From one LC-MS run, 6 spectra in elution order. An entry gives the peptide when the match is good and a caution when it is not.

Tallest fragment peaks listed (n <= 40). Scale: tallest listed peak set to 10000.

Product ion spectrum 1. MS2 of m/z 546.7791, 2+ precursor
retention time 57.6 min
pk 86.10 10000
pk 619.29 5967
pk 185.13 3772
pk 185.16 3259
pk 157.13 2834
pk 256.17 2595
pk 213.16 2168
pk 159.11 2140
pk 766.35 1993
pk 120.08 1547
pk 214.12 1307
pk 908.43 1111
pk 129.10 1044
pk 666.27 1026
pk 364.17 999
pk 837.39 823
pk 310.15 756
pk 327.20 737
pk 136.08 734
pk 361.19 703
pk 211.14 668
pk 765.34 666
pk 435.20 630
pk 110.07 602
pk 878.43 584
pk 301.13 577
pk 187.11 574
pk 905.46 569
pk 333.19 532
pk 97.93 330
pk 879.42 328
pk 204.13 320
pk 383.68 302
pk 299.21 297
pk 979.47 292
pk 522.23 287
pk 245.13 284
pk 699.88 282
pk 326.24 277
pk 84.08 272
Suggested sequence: IAAAFPSAC[Carbamidomethyl]GK
ID confidence: 99%
Molecular formula: C48H77N13O14S; Monoisotopic mass: 1091.5434 Da; Precursor error: +0.3 ppm; Explained intensity: 73%; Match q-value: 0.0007; Measured neutral mass: 1091.544 Da; Cleavage: one end was not made by the enzyme
Fragment assignments:
84.08	immonium K-NH3
86.10	immonium L/I
120.08	immonium F
129.10	y1-H2O
157.13	a2
185.13	b2
187.11	y2-NH3
204.13	y2
214.12	int(AAA)
245.13	int(FP)
256.17	b3
299.21	a4
310.15	y6^2
327.20	b4
361.19	int(AAAF)
364.17	y3
383.68	y7^2
435.20	y4
522.23	y5
619.29	y6
766.35	y7
837.39	y8
908.43	y9
979.47	y10

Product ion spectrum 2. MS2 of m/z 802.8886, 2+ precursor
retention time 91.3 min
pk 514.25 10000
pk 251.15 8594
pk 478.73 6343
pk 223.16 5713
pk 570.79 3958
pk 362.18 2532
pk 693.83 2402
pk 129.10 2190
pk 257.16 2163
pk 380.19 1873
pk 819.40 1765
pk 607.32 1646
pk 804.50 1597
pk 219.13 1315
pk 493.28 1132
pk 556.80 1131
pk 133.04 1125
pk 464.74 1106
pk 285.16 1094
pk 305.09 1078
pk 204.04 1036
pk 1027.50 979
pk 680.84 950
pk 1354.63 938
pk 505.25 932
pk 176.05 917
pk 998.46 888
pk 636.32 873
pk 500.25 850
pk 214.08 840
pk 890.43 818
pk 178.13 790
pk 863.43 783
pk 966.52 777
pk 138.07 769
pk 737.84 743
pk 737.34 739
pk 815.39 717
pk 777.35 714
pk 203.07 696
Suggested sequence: HLEINPDHAIMDSL
ID confidence: 99%
Molecular formula: C69H109N19O23S; Monoisotopic mass: 1603.7664 Da; Precursor error: -2.4 ppm; Explained intensity: 72%; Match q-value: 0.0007; Source protein: Histidine kinase/HSP90-like ATPase domain-containing protein (NEMVEDRAFT_v1g178640, A7RJ66); Measured neutral mass: 1603.763 Da; Cleavage: one end was not made by the enzyme
Fragment assignments:
203.07	int(DS)
219.13	y2
223.16	a2
251.15	b2
362.18	b3-H2O
380.19	b3
478.73	b8^2
493.28	b4
505.25	b9-H2O^2
514.25	b9^2
570.79	b10^2
607.32	b5
636.32	b11^2
693.83	b12^2
737.34	b13^2
737.84	b13^2 M+1
819.40	b7
998.46	y9
1027.50	b9
1354.63	y12

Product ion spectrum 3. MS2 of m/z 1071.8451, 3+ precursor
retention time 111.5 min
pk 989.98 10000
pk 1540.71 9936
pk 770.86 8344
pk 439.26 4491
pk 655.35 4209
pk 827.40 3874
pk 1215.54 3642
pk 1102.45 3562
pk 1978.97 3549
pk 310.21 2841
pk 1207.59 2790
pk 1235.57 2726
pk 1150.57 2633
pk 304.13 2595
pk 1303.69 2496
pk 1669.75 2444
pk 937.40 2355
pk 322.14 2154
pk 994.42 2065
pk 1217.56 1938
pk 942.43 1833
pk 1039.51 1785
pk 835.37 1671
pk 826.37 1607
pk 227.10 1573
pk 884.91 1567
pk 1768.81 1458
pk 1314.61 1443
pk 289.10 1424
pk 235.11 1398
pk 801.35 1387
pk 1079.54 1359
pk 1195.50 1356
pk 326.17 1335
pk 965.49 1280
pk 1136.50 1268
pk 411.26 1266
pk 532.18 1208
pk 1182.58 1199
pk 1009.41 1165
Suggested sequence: YASIC[Carbamidomethyl]QQN[Deamidated]GLVPIVEPEVLC[Carbamidomethyl]DGDHTLER
ID confidence: 70%
Other possibilities: YASIC[Carbamidomethyl]Q[Deamidated]QNGLVPIVEPEVLC[Carbamidomethyl]DGDHTLER 10%; YASIC[Carbamidomethyl]QQ[Deamidated]NGLVPIVEPEVLC[Carbamidomethyl]DGDHTLER 10%; something unlisted 10%
Source protein: Fructose-bisphosphate aldolase (NEMVEDRAFT_v1g244812, A7SF13); Measured neutral mass: 3212.513 Da
Fragment assignments for the leading candidate:
227.10	int(EP)
235.11	b2
289.10	int(C[Carbamidomethyl]Q)
304.13	b3-H2O
310.21	int(LVP)
322.14	b3
326.17	int(VEP)
439.26	int(PIVE)
532.18	int(C[Carbamidomethyl]QQN[Deamidated])
655.35	y5
770.86	y13^2
826.37	y14-H2O^2
827.40	y7
835.37	y14^2
884.91	y15^2
942.43	y8
989.98	y17^2
1039.51	y18^2
1102.45	y9
1136.50	b10
1215.54	y10
1217.56	b11-H2O
1235.57	b11
1314.61	y11
1540.71	y13
1669.75	y14
1768.81	y15
1978.97	y17

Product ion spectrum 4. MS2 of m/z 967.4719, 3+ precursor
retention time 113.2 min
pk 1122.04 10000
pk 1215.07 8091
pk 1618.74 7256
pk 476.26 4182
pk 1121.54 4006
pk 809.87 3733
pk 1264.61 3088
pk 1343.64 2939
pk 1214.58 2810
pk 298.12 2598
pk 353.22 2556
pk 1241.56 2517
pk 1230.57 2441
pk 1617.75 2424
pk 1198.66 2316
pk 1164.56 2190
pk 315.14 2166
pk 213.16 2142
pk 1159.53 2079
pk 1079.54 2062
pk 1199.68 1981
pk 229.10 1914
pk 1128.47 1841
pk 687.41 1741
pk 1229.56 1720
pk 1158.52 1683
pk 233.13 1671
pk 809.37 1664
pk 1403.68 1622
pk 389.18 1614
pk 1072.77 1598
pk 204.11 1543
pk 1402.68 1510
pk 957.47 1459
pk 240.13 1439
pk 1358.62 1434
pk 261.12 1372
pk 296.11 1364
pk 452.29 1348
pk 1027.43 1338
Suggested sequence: VLGTVGEPIN[Deamidated]EEAWHWYNDVVGEKR selected as M+2
ID confidence: 90%
Molecular formula: C131H192N34O41; Monoisotopic mass: 2897.3984 Da; Explained intensity: 36%; Source protein: Acetyl-coenzyme A synthetase (NEMVEDRAFT_v1g187737, A7SAZ3); Measured neutral mass: 2899.394 Da (M+2 peak)
Fragment assignments:
213.16	b2
353.22	b4-H2O
452.29	b5-H2O
687.41	y6
1079.54	y9
1122.04	y18^2
1215.07	y20^2
1264.61	y21^2
1343.64	y23^2
1402.68	y11
1403.68	y11 M+1

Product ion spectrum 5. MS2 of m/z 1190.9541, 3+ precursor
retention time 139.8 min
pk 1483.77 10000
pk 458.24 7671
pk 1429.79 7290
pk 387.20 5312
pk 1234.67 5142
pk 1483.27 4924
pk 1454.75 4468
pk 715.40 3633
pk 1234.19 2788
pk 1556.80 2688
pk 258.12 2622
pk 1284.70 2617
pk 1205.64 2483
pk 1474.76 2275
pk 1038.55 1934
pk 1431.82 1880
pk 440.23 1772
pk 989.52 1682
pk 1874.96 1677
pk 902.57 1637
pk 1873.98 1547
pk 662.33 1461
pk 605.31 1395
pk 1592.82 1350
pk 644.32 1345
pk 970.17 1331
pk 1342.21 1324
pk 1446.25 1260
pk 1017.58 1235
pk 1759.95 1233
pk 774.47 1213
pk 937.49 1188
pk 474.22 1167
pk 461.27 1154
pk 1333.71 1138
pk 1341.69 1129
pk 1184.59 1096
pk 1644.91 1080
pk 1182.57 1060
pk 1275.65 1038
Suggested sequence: SIWAFGPENTGPNILVDDTLPSEVDKSLLNTVK selected as M+1
ID confidence: 90%
Molecular formula: C160H253N39O53; Monoisotopic mass: 3568.8301 Da; Explained intensity: 72%; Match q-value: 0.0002; Source protein: 116 kDa U5 small nuclear ribonucleoprotein component (NEMVEDRAFT_v1g189775, A7SGZ8); Measured neutral mass: 3569.840 Da (M+1 peak)
Fragment assignments:
258.12	int(WA)
387.20	b3
440.23	b4-H2O
458.24	b4
461.27	y4
605.31	b5
644.32	b6-H2O
662.33	b6
715.40	y13^2
774.47	y7
902.57	y8
937.49	y17^2
1017.58	y9
1205.64	y22^2
1284.70	y24^2
1429.79	y13
1446.25	y27-NH3^2
1454.75	y27^2
1474.76	y28-NH3^2
1483.27	y28^2
1483.77	y28^2 M+1
1556.80	y29^2
1873.98	y17

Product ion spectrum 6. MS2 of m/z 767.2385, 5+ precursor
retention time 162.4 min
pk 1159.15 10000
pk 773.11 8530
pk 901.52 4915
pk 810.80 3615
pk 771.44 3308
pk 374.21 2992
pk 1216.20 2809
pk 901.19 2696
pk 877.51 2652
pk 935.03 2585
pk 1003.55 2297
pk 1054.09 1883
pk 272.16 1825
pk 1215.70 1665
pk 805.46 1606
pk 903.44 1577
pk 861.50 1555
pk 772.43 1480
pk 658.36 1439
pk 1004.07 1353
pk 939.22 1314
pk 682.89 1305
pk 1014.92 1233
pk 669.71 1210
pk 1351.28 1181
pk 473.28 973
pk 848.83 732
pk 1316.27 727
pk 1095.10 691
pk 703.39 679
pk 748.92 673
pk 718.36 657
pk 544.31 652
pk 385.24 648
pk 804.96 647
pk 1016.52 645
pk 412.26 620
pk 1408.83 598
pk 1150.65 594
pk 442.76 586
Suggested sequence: NMPYLVAGGLIASILPITHFLLMPVARPMLRPEAK selected as M+2
ID confidence: 90%
Molecular formula: C178H293N45O42S3; Monoisotopic mass: 3829.1337 Da; Explained intensity: 77%; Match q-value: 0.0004; Source protein: DUF1772-domain-containing protein (NEMVEDRAFT_v1g246929, A7SRF8); Measured neutral mass: 3831.156 Da (M+2 peak)
Fragment assignments:
272.16	int(IAS)
374.21	int(PYL)
385.24	int(LIAS)
544.31	int(PYLVA)
682.89	y12^2
718.36	b6
773.11	y20^3
804.96	y14^2
805.46	y14^2 M+1
810.80	y21^3
861.50	y15^2
877.51	y23^3
901.19	y24^3
901.52	y24^3 M+1
903.44	b9
935.03	y16^2
1003.55	y17^2
1016.52	b10
1054.09	y18^2
1150.65	y10-H2O
1159.15	y20^2
1215.70	y21^2
1216.20	y21^2 M+1
1351.28	y24^2

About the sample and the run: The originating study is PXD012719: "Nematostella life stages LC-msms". Sampled organism(s): Nematostella vectensis. The protease used was trypsin. Instrument and fragmentation method: Q Exactive, HCD.